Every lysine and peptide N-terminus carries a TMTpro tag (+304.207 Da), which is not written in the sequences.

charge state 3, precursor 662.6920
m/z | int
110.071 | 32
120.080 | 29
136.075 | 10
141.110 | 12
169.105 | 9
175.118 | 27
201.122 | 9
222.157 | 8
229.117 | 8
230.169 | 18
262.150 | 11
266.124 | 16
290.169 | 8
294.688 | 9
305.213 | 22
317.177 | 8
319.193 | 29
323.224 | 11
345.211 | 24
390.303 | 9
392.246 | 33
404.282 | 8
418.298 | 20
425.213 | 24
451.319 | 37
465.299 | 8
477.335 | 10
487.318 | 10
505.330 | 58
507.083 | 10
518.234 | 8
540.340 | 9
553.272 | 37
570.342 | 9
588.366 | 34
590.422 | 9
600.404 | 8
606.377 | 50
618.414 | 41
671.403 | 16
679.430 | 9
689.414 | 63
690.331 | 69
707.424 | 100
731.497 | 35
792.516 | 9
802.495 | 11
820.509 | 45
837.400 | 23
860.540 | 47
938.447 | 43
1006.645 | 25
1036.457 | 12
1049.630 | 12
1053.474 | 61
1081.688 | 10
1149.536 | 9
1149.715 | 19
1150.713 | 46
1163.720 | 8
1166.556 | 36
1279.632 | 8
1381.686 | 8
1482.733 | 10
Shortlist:
#1 SITTIIDTFHQYSR, 99%
Species: Mus musculus | Stretches of unproven order: none
Assigned peaks: b(4) at 707.42; y(5) at 690.33; b(4)-H2O at 689.41; y(8) at 1053.47; b(2) at 505.33; b(3) at 606.38; b(5) at 820.51; y(7) at 938.45; y(4) at 553.27; y(9) at 1166.56; b(3)-H2O at 588.37; b(1) at 392.25; immonium H at 110.07; immonium F at 120.08; y(1) at 175.12; y(3) at 425.21; y(6) at 837.40; intact tag at 305.21; internal-HQ at 266.12; b(5)-H2O at 802.50; y(2) at 262.15; b(2)-H2O at 487.32; a(2) at 477.34; immonium Y at 136.08; y(9)-NH3 at 1149.54; a(5) at 792.52; a(4) at 679.43; internal-ID-CO at 201.12; y(8)-H2O(2+) at 518.23; internal-ID at 229.12; y(10) at 1279.63

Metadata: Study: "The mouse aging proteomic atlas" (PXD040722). Sample: Mus musculus. Sample details: strain: C57BL/6J; genotype: wild type; mixed in run: ages 6, 15, 24 and 30 months. Protease for the digest: trypsin. Spectra were acquired on Orbitrap Fusion Lumos.